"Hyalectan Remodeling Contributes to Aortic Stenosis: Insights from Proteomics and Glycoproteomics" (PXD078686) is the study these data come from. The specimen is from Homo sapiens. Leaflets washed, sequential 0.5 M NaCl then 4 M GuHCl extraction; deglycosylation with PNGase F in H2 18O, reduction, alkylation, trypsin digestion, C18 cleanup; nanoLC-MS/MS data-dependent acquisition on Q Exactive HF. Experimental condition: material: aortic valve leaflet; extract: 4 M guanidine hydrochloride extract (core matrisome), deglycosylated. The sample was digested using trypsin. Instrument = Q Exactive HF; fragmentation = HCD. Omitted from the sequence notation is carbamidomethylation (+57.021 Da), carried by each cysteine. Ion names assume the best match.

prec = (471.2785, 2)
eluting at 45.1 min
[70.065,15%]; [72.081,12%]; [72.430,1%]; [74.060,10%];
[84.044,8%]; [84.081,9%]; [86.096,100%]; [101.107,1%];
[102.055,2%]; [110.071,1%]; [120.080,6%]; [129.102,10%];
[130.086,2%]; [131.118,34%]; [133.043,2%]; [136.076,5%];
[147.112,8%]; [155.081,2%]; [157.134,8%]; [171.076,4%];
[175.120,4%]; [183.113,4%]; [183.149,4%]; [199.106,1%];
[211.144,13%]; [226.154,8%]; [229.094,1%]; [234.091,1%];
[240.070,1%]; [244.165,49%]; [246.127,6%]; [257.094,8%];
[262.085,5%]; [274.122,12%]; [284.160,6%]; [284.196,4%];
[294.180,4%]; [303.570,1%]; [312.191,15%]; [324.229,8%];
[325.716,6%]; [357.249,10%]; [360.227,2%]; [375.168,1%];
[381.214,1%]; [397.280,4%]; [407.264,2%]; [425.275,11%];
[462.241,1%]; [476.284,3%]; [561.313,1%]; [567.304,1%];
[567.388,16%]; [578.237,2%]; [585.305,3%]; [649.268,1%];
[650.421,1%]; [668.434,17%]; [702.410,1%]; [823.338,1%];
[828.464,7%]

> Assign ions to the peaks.
147.11 y1 +K; 244.17 y2 +P; 357.25 y3 +L; 567.39 y5 +PL; 284.20 y5(2+); 668.43 y6 +T; 828.46 y7 +C; 274.12 b2 +LC; 375.17 b3 +T; 585.31 b5 +PL; 129.10 y1-H2O; 130.09 y1-NH3; 226.15 y2-H2O; 650.42 y6-H2O; 325.72 y6-H2O(2+); 246.13 a2; 183.15 int. PL-CO; 199.11 int. TP; 211.14 int. PL; 234.09 int. CT-CO; 262.09 int. CT; 294.18 int. TPL-H2O; 312.19 int. TPL; 324.23 int. PLL; 425.28 int. TPLL; 70.07 Imm-P; 74.06 Imm-T; 84.08 Imm-K-NH3; 86.10 Imm-L/I; 101.11 Imm-K; 133.04 Imm-C(cam)

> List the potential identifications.
LCTPLLPK (almost certain, 99%)

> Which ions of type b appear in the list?
b2, b3 and b5.

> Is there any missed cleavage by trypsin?
None present.

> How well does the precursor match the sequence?
The expected m/z is 471.2781, making the error +0.9 ppm.